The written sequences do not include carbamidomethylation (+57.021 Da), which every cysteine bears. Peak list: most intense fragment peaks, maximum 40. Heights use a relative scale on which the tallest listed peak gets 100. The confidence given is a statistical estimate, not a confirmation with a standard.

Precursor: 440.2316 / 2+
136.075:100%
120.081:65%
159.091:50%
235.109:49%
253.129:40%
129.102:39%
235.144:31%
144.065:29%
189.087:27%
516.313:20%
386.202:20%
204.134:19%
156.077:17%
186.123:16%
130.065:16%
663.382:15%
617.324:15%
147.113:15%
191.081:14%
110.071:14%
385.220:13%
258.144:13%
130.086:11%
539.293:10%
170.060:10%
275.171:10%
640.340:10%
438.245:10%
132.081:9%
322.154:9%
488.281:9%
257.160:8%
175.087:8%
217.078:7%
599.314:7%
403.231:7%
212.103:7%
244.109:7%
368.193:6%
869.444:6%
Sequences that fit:
1. DTFLQQK (secure, 99%)
Modified residues: none; Elemental formula: C39H62N10O13; Calculated mass: 878.4498 Da; Precursor mass error: -1.3 ppm; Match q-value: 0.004; Neutral mass: 878.449 Da
Peak assignments: y1 147.113, y2 275.171, y3 403.231, y4 516.313, y5 663.382, y1-H2O 129.102, y1-NH3 130.086, y2-H2O 257.160, y2-NH3 258.144, y3-H2O 385.220, y3-NH3 386.202, a2 189.087, F immonium 120.081

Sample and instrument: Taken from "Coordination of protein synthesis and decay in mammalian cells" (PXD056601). In terms of species, the sample is from Mus musculus. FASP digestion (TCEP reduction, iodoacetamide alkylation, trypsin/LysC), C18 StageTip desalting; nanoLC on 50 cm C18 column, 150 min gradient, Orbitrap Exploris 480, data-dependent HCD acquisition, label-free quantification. The protein sample was treated with trypsin for digestion. Spectra were recorded on Orbitrap Exploris 480 using HCD fragmentation.